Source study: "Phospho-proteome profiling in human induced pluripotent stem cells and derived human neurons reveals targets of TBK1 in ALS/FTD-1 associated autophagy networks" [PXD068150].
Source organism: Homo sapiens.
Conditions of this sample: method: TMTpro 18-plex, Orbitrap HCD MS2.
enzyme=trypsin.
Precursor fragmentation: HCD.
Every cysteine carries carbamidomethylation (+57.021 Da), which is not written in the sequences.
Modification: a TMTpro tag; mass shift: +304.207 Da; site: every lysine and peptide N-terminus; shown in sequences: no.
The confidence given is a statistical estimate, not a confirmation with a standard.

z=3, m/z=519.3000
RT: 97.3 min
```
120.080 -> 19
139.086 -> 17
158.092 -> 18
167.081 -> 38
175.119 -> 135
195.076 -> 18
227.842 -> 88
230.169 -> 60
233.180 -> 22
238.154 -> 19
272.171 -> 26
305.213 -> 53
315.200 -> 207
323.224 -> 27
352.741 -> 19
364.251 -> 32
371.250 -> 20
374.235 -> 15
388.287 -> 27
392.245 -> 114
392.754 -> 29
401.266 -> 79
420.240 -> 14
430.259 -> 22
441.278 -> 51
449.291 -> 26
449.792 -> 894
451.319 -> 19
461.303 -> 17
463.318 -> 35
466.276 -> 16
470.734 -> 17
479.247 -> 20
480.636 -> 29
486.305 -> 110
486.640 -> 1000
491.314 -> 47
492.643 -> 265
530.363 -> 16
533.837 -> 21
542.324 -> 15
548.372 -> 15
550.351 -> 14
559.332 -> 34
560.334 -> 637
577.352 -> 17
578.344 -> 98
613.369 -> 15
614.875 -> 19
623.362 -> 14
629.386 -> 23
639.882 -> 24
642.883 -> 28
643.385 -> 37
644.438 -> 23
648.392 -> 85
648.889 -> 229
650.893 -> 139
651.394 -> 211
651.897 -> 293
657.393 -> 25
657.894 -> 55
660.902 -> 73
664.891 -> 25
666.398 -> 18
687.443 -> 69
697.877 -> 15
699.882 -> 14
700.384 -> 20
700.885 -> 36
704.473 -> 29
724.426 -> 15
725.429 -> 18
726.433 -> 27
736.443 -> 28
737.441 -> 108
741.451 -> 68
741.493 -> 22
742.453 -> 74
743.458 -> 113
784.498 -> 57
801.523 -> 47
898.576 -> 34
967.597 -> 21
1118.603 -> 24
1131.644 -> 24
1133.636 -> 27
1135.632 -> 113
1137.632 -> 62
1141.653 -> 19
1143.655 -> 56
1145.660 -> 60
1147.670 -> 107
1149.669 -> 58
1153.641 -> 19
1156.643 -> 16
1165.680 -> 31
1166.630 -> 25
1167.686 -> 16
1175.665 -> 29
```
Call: SVS[Phospho]PPPKR (99%)
Elemental formula: C54[13C]14H117N14[15N]4O20P | Calculated monoisotopic mass: 1554.8780 Da | Precursor mass error: +0.1 ppm | Matched intensity: 47% | Backbone bonds with an ion: 6 of 7 | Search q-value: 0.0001 | Species: Homo sapiens | Neutral mass: 1554.878 Da | Order taken from the database: P6-K7
Annotated peaks:
mz,ion
158.092,y1-NH3
175.119,y1
305.213,intact tag
352.741,y3 2+
364.251,a1
392.245,b1
392.754,y4-NH3 2+
401.266,y4 2+
441.278,y5-NH3 2+
449.792,y5 2+
463.318,a2
486.640,parent-H3PO4 3+
491.314,b2
530.363,internal-PK
533.837,y7-H3PO4 2+
560.334,b3-H3PO4
657.393,b4-H3PO4
687.443,y3-NH3
704.473,y3
784.498,y4-NH3
801.523,y4
898.576,y5
967.597,y6-H3PO4